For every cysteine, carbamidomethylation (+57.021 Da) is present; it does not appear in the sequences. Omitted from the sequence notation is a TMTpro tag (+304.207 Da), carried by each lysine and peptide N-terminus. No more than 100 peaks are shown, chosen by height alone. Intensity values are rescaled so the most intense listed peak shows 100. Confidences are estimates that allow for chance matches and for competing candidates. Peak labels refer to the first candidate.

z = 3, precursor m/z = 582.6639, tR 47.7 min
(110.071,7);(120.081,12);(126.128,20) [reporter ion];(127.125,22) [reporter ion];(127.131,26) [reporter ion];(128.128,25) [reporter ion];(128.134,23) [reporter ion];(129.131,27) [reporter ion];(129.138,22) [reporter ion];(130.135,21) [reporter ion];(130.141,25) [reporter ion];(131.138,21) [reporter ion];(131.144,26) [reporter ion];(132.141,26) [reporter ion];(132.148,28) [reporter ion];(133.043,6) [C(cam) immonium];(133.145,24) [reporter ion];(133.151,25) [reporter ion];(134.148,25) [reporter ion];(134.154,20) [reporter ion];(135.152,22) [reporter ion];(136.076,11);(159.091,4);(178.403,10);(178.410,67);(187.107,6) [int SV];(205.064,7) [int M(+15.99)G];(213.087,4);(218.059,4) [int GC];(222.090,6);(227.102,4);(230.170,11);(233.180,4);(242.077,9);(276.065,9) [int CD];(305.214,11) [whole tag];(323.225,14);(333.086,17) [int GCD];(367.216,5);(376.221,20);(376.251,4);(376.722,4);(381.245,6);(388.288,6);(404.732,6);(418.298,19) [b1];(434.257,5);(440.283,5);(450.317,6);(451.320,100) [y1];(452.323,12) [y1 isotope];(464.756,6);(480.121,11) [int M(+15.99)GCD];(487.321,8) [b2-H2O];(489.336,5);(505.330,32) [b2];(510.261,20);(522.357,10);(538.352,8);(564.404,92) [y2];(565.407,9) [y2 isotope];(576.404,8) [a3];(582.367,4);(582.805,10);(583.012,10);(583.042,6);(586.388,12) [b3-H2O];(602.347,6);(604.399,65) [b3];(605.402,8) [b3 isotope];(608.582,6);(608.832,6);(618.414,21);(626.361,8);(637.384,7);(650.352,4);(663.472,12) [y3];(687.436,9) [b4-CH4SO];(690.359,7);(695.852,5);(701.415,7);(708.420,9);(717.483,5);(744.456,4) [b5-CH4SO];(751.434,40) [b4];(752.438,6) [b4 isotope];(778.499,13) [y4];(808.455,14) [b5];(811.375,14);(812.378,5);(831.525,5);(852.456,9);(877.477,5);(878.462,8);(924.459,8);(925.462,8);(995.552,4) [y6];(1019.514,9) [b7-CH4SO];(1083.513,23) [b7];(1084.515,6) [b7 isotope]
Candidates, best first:
- LSVM(+15.99)GCDVLK (very strong)
PTMs: oxidation on M4; Precursor mass error: -0.8 ppm; From protein: Melanotransferrin (MELTF, P08582); Position in protein: 153-162; Measured neutral mass: 1744.970 Da; Order not fixed by the main ion series: none

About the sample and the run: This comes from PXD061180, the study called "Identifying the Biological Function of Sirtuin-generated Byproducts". The sample was sourced from Homo sapiens. Recorded for this sample: strain: HCT116; material: cell lysate; extract: soluble fraction after 48-58 °C heat gradient; multiplexed treatments: water control, O-acetyl-ADP-ribose, ADP-ribose, nicotinamide, NAD, AMP (1 mM each). enzyme=trypsin. Instrument used: Orbitrap Fusion Lumos. Fragmentation used: HCD.